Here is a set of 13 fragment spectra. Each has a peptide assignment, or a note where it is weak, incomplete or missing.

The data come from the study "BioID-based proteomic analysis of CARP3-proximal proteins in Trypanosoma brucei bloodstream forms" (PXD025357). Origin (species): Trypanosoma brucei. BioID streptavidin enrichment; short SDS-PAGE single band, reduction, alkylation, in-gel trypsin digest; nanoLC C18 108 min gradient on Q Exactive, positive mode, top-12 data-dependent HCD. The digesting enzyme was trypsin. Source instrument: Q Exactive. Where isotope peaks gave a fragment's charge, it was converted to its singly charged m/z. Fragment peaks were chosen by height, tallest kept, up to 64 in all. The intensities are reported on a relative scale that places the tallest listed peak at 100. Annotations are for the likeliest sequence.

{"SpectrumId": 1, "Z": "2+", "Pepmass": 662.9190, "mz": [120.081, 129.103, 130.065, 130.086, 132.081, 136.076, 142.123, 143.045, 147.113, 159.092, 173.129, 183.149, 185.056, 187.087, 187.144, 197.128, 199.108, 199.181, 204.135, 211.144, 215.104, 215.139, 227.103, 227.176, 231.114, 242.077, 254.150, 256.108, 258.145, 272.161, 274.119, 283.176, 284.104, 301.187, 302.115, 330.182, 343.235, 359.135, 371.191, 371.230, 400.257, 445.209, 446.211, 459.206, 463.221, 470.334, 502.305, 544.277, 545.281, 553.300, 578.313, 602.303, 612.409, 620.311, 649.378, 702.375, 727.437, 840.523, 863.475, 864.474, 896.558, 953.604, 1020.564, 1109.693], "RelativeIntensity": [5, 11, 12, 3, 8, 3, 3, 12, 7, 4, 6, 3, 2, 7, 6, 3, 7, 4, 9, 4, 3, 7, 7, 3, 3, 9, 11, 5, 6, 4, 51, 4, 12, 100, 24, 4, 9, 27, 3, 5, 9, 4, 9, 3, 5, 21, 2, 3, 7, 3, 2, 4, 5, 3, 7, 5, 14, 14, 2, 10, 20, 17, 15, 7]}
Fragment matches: y1 +K 147.113 | y4 +PLL 470.334 | y6 +AA 612.409 | y7 +D 727.437 | y8 +L 840.523 | y9 +L 953.604 | y11 +GV 1109.693 | b2 +LT 215.139 | b3 +G 272.161 | b4 +V 371.230 | y1-H2O 129.103 | y1-NH3 130.086 | b2-H2O 197.128 | b3-H2O 254.150 | a2 187.144 | a4 343.235 | internal-TGV 258.145 | internal-LDAA 371.191
Candidates:
* LTGVLLDAAPLLK with an M+1 precursor - secure
Modifications: none
Monoisotopic mass: 1322.8173 Da
Intensity explained: 25%
Protein: Protein kinase, putative (Tb05.27M3.470, Q57Z61)
Precursor neutral mass: 1323.823 Da (M+1 peak)

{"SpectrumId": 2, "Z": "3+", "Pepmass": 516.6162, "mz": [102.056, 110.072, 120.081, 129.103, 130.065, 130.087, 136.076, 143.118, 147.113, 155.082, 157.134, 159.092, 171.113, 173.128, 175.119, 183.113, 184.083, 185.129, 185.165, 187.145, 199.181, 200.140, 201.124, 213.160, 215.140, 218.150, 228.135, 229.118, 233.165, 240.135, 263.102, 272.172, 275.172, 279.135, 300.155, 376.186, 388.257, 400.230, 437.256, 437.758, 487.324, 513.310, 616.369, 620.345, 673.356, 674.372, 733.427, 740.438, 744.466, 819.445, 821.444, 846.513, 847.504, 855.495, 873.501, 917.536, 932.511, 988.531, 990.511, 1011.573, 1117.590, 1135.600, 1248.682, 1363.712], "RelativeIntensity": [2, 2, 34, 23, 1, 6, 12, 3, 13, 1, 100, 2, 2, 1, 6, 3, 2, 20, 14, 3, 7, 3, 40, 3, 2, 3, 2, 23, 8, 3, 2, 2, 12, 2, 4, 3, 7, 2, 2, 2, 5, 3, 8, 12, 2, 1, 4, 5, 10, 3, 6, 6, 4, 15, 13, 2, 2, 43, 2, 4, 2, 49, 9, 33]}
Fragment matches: y1 +K 147.113 | y2 +A 218.150 | y3 +G 275.172 | y4 +L 388.257 | y5 +V 487.324 | y6 +E 616.369 | y7 +K 744.466 | y8 +E 873.501 | y8++ 437.256 | y9 +N(+0.98) 988.531 | y10 +F 1135.600 | y11 +L 1248.682 | y12 +D 1363.712 | b2 +AI 185.129 | b3 +D 300.155 | y1-H2O 129.103 | y1-NH3 130.087 | y2-H2O 200.140 | y2-NH3 201.124 | y8-H2O 855.495 | y10-H2O 1117.590 | y12-H2O++ 673.356 | a2 157.134 | internal-LG-CO 143.118 | internal-LG 171.113 | internal-VL-CO 185.165 | internal-VL 213.160 | internal-ID 229.118 | internal-FN(+0.98) 263.102 | internal-DLF 376.186 | imm. E 102.056 | imm. F 120.081
Candidates:
* AIDLFN(+0.98)EKEVLGAK - secure
Modifications: deamidation on N6
Monoisotopic mass: 1546.8243 Da
Mass error: +1.6 ppm
Intensity explained: 81%
Precursor neutral mass: 1546.827 Da

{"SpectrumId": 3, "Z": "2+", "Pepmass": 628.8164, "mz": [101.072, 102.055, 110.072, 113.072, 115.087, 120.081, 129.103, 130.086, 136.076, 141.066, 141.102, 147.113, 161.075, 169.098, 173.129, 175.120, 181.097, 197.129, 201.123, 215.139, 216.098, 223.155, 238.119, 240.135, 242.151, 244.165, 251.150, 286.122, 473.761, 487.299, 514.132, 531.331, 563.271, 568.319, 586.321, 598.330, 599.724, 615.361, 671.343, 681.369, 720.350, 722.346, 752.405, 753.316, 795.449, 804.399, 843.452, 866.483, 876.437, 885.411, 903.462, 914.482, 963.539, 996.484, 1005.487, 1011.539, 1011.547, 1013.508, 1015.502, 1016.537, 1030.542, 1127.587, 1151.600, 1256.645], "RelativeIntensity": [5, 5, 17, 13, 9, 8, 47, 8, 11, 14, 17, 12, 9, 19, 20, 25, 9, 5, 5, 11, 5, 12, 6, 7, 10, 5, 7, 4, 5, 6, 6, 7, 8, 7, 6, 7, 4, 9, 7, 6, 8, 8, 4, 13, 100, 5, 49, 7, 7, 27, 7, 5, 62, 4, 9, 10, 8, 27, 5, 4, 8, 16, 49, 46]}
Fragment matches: y1 +K 147.113 | y6 722.346 | y7 +Y 885.411 | y8 +K 1013.508 | y1-H2O 129.103 | y1-NH3 130.086 | y8-NH3 996.484 | y9-NH3++ 563.271 | a2 215.139 | imm. Q 101.072 | imm. E 102.055 | imm. F 120.081 | imm. Y 136.076
Candidates:
* LEKYDQQGFK with an M+1 precursor - favoured
Precursor neutral mass: 1255.618 Da (M+1 peak)

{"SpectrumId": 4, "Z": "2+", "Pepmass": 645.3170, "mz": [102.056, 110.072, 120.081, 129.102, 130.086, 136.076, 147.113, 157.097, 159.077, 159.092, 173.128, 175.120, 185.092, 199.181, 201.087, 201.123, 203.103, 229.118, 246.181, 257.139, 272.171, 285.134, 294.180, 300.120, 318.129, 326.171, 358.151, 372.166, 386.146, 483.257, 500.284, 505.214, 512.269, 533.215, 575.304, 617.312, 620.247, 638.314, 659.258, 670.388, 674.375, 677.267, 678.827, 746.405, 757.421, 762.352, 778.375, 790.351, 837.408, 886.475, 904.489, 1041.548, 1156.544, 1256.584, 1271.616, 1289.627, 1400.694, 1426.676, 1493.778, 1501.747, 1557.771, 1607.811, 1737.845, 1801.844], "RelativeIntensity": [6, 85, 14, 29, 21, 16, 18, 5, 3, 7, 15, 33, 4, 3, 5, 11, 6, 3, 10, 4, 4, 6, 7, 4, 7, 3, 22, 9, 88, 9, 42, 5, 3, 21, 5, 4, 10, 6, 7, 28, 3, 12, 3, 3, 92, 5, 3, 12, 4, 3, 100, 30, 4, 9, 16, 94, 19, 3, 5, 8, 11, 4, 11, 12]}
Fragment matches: y1 +R 175.120 | y4 +PLD 500.284 | y6 +GI 670.388 | y7 +S 757.421 | y8 +F 904.489 | y9 +H 1041.548 | b3 +(+27.99)-GYH 386.146 | b4 +F 533.215 | b5 +S 620.247 | b6 +G 677.267 | b7 +I 790.351 | y4-NH3 483.257 | y8-H2O 886.475 | y9-H2O++ 512.269 | b6-H2O 659.258 | a3 358.151 | a7 762.352 | prec 1289.627 | internal-LD-CO 201.123 | internal-LD 229.118 | internal-HF-CO 257.139 | internal-HF 285.134 | internal-PLD 326.171 | internal-HFS 372.166 | imm. H 110.072 | imm. F 120.081 | imm. Y 136.076
Candidates:
* (+27.99)-GYHFSGIPLDR - probable
Modifications: formylation on the N-terminus
Monoisotopic mass: 1288.6200 Da
Mass error: -0.5 ppm
Intensity explained: 72%
Protein: Acetyl-CoA carboxylase, putative (Tb08.10K10.720, Q57YR7)
Precursor neutral mass: 1288.619 Da

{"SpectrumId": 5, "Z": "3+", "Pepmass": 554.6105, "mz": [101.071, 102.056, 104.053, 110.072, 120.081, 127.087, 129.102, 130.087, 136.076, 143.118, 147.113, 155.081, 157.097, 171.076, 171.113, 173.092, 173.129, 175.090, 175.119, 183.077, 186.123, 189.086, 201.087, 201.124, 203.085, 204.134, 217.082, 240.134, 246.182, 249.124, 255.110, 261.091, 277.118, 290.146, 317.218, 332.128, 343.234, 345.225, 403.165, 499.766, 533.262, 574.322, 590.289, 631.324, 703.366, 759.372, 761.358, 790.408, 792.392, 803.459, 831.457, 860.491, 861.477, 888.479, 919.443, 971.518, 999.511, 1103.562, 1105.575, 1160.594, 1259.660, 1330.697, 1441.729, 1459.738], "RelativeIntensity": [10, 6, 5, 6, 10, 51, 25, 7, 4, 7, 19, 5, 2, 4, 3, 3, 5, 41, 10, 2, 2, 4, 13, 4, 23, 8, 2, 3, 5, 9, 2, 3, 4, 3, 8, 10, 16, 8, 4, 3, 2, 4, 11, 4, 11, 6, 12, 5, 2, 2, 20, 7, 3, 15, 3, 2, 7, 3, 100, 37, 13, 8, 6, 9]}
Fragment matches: y1 +K 147.113 | y2 +V 246.182 | y3 +P 343.234 | y8 831.457 | y9 +G 888.479 | y11 +SQ 1103.562 | y12 +G 1160.594 | y13 +V 1259.660 | y14 +A 1330.697 | y15 +E 1459.738 | b2 +AM 203.085 | b3 +E 332.128 | b4 +A 403.165 | y1-H2O 129.102 | y1-NH3 130.087 | y10-NH3 999.511 | y10-H2O++ 499.766 | y15-H2O 1441.729 | a2 175.090 | imm. Q 101.071 | imm. E 102.056 | imm. M 104.053
Candidates:
* AMEAVGSQGGS(+27.99)TSKPVK - outside chance
* AMEAVGSQGGSTS(+27.99)KPVK - outside chance
* AMEAVGSQGGST(+27.99)SKPVK - outside chance
Localization is not certain.
Protein: Peptidyl-prolyl cis-trans isomerase (Tb11.03.0250, Q387G2)
Precursor neutral mass: 1660.810 Da

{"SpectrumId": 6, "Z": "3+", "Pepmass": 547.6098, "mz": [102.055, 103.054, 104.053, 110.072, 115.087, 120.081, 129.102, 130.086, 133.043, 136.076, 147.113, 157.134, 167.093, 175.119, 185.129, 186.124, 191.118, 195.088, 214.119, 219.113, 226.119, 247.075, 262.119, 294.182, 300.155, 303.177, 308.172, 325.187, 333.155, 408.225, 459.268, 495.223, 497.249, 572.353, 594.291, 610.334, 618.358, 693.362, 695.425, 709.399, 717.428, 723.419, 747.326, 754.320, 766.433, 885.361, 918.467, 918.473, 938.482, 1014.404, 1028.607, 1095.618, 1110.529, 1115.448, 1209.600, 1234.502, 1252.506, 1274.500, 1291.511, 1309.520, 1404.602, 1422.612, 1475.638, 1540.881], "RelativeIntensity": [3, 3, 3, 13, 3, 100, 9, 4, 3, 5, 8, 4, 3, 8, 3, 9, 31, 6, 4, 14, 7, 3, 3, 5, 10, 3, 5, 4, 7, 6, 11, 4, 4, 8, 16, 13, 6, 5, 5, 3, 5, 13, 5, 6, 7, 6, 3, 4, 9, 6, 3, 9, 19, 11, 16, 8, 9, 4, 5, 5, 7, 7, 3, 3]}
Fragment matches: y1 +R 175.119 | y3 +GA 303.177 | y5 +GV 459.268 | y6 +I 572.353 | y8 +GH 766.433 | y10 +GN(+0.98) 938.482 | y12 +GD 1110.529 | y13 +V 1209.600 | b2 +AF 219.113 | b3 +N 333.155 | a2 191.118 | internal-GH-CO 167.093 | internal-NV-CO 186.124 | internal-GH 195.088 | internal-NV 214.119 | internal-FN 262.119 | internal-GHI 308.172 | imm. H 110.072 | imm. F 120.081
Candidates:
* AFNVVGDGN(+0.98)GHIGVGAR - probable
Modifications: deamidation on N9
Monoisotopic mass: 1639.8067 Da
Mass error: +0.5 ppm
Intensity explained: 51%
Protein: Small ribosomal subunit protein uS5 (Tb10.61.1960, Q388D3)
Precursor neutral mass: 1639.808 Da

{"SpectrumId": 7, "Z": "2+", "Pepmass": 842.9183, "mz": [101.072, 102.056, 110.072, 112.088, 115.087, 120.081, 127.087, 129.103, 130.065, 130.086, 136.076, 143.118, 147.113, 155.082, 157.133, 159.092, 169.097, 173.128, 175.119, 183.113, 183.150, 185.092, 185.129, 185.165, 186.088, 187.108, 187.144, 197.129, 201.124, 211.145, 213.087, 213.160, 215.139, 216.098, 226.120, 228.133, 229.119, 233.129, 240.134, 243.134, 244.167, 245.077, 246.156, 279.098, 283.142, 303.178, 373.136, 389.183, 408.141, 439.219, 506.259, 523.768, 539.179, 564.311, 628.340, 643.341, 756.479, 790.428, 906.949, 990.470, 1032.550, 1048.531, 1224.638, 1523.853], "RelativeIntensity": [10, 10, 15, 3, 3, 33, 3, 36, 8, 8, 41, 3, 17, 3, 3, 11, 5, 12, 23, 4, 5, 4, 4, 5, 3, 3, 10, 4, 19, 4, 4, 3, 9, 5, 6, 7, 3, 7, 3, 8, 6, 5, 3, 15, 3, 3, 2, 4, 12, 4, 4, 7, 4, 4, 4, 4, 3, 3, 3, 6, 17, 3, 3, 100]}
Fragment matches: y1 +K 147.113 | y7 790.428 | y9 +LE 1032.550 | b2 +YD 279.098 | b3 +E 408.141 | b4 +M 539.179 | y1-H2O 129.103 | y1-NH3 130.086 | y10-H2O++ 564.311 | internal-ENE 373.136 | imm. E 102.056 | imm. Y 136.076
Candidates:
* YDEMILENESLLSK with an M+1 precursor - uncertain
Precursor neutral mass: 1683.822 Da (M+1 peak)

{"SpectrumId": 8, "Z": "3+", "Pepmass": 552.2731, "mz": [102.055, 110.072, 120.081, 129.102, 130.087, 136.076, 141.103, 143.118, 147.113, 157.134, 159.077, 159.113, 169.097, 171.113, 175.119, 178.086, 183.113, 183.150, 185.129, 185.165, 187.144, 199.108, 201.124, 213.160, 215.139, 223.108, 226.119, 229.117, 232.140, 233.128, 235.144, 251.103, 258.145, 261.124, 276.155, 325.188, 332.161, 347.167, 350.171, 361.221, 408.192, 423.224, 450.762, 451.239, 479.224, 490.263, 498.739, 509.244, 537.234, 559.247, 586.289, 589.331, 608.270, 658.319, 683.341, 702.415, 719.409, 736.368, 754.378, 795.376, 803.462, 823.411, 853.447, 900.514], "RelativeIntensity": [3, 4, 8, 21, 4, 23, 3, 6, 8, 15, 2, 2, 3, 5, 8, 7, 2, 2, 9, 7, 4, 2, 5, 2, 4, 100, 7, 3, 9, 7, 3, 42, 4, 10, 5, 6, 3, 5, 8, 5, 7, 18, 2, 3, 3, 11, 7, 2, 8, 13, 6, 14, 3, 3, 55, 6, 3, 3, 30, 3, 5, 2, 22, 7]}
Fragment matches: y1 +R 175.119 | y2 +G 232.140 | y3 +D 347.167 | y5 +PD 559.247 | y6 +V 658.319 | y7 +H 795.376 | b2 +AL 185.129 | a2 157.134 | imm. E 102.055 | imm. H 110.072 | imm. Y 136.076
Candidates:
* ALEVGIYNHVPDDGR - uncertain
Precursor neutral mass: 1653.797 Da

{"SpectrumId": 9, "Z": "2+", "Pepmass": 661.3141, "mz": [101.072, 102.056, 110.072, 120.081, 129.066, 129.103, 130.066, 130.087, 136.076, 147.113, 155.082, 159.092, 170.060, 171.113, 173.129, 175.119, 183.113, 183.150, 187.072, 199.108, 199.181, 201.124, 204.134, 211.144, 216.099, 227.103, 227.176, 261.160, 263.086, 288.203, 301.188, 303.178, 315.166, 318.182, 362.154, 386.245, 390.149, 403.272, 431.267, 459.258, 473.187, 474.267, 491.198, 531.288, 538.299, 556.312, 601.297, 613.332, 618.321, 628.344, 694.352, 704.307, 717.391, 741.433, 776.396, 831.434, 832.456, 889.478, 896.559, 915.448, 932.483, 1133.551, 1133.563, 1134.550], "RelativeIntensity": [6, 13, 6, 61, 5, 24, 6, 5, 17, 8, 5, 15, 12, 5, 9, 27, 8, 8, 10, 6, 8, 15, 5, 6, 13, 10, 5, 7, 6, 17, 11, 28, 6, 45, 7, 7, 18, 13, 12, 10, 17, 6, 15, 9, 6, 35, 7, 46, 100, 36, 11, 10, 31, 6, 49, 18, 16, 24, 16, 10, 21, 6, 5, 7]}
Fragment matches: y1 +R 175.119 | y2 +L 288.203 | y4 +GE 474.267 | y6 +GS 618.321 | y7 +V 717.391 | y8 +N 831.434 | y9 +T 932.483 | b3 +C(+39.99)FV 390.149 | b4 +T 491.198 | b6 +NV 704.307 | y6-NH3 601.297 | y9-NH3 915.448 | b4-H2O 473.187 | a2 263.086 | a3 362.154 | internal-VTN 315.166 | imm. E 102.056 | imm. F 120.081
Candidates:
* C(+39.99)FVTNVGSGELR - favoured
Precursor neutral mass: 1320.614 Da

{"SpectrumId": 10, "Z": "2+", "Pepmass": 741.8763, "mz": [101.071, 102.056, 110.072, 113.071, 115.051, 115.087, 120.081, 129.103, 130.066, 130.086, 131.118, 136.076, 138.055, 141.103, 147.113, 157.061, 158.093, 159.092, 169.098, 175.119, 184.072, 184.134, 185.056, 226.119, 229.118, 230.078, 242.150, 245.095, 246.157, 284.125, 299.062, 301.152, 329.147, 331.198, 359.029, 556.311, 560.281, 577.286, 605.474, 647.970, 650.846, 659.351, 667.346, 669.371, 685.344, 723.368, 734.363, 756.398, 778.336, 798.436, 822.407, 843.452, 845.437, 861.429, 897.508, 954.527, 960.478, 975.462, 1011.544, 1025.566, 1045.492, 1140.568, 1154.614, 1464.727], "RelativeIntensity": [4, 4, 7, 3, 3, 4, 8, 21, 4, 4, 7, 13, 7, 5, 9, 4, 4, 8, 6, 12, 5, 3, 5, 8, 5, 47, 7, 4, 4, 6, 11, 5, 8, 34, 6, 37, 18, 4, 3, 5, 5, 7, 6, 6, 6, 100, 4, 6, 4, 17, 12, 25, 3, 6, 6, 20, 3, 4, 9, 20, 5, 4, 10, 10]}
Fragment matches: y1 +K 147.113 | y3 +PS 331.198 | y5 +PQ 556.311 | y7 +LE 798.436 | y8 +V 897.508 | y9 +G 954.527 | y10 +A 1025.566 | y11 +E 1154.614 | b2 +NN(+0.98) 230.078 | b3 +V 329.147 | y1-H2O 129.103 | y1-NH3 130.086 | y6-H2O 667.346 | a3 301.152 | imm. Q 101.071 | imm. E 102.056
Candidates:
* NN(+0.98)VEAGVLEPQPSK - favoured
* N(+0.98)NVEAGVLEPQPSK - outside chance
Localization is not certain.
Protein: T-complex protein 1 subunit alpha (Tb11.01.8510, Q381B0)
Precursor neutral mass: 1481.738 Da

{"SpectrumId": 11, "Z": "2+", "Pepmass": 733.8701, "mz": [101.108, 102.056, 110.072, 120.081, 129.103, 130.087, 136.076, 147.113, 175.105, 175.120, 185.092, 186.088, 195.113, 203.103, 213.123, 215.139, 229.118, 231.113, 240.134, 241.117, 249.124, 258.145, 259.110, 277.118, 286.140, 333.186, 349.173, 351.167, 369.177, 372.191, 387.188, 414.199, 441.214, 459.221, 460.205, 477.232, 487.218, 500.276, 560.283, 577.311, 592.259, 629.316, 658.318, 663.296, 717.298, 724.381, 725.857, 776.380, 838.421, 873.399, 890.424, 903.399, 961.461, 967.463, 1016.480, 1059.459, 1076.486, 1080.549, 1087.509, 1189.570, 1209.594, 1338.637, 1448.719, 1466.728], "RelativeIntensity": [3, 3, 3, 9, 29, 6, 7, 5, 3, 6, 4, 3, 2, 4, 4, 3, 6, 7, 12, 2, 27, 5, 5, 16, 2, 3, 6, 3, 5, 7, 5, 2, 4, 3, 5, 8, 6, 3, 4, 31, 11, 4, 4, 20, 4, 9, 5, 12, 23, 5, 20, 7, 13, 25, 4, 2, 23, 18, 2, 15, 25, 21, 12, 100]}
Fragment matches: y1 +R 175.120 | y3 +SA 333.186 | y5 +PF 577.311 | y6 +F 724.381 | y7 +N 838.421 | y8 +E 967.463 | y9 +L 1080.549 | y10 +E 1209.594 | y11 +E 1338.637 | b2 +KE 258.145 | b3 +E 387.188 | b4 +L 500.276 | b5 +E 629.316 | b7 +NF 890.424 | y5-NH3 560.283 | b2-H2O 240.134 | b2-NH3 241.117 | b3-H2O 369.177 | b7-NH3 873.399 | a1 101.108 | prec 1466.728 | imm. E 102.056 | imm. F 120.081
Candidates:
* KEELENFPFSAR - secure
Modifications: none
Monoisotopic mass: 1465.7201 Da
Mass error: +3.7 ppm
Intensity explained: 52%
Protein: Sodium stibogluconate resistance protein (Tb07.27E10.660, Q57ZF5)
Precursor neutral mass: 1465.726 Da

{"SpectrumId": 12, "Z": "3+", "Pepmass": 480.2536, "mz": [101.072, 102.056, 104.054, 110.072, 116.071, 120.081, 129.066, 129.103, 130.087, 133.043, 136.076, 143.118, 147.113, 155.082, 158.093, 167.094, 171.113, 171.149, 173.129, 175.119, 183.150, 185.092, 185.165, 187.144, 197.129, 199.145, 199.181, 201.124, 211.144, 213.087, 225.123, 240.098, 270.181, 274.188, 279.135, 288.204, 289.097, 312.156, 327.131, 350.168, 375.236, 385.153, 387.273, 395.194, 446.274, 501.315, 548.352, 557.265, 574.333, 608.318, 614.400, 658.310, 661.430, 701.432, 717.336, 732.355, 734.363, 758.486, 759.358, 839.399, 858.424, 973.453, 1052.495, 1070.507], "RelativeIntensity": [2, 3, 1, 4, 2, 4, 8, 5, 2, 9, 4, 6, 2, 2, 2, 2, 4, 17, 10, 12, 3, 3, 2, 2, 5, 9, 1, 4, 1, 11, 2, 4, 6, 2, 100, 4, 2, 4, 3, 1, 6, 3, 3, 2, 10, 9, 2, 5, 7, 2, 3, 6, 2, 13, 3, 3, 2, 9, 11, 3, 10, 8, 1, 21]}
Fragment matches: y1 +R 175.119 | y4 +HAC(+71.04) 557.265 | y4++ 279.135 | y5 +T 658.310 | y6 +T 759.358 | y7 +V 858.424 | y8 +D 973.453 | y9 +P 1070.507 | b2 +VV 199.145 | b3 +A 270.181 | y1-NH3 158.093 | y9-H2O 1052.495 | a2 171.149 | internal-VA-CO 143.118 | internal-VA 171.113 | internal-VT-CO 173.129 | internal-PD-CO 185.092 | internal-VP 197.129 | internal-VT 201.124 | internal-PD 213.087 | internal-VPD 312.156 | imm. H 110.072
Candidates:
* VVAVPDVTTHAC(+71.04)R - favoured
Precursor neutral mass: 1437.739 Da

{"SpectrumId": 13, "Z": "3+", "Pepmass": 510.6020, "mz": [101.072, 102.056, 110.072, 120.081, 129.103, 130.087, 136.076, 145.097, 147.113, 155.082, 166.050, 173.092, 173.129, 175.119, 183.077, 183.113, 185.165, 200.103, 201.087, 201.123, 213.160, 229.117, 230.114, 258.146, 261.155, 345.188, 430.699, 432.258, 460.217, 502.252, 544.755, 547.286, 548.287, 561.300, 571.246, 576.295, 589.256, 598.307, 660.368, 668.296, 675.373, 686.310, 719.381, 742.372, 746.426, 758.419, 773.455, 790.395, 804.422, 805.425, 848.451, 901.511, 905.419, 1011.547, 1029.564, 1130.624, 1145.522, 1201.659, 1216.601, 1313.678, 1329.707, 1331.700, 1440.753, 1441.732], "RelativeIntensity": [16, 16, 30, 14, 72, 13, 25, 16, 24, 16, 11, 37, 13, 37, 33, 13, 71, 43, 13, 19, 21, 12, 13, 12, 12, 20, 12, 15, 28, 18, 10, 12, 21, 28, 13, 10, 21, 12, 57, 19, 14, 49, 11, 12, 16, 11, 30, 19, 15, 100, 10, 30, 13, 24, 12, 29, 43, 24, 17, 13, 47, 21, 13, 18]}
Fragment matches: y1 +R 175.119 | y3 +KE 432.258 | y4 +E 561.300 | y5 +V 660.368 | y6 +L 773.455 | y7 +Q 901.511 | y8 +Q 1029.564 | y9 +T 1130.624 | y10 +A 1201.659 | b2 +AQ 200.103 | y11-NH3 1313.678 | y12-H2O 1440.753 | y12-NH3 1441.732 | b2-NH3 183.077 | imm. Q 101.072 | imm. E 102.056
Candidates:
* AQEATQQLVEKER - secure
Modifications: none
Monoisotopic mass: 1528.7845 Da
Mass error: -0.2 ppm
Intensity explained: 28%
Protein: Kinesin-like protein (Tb10.61.1750, Q388B7)
Precursor neutral mass: 1528.784 Da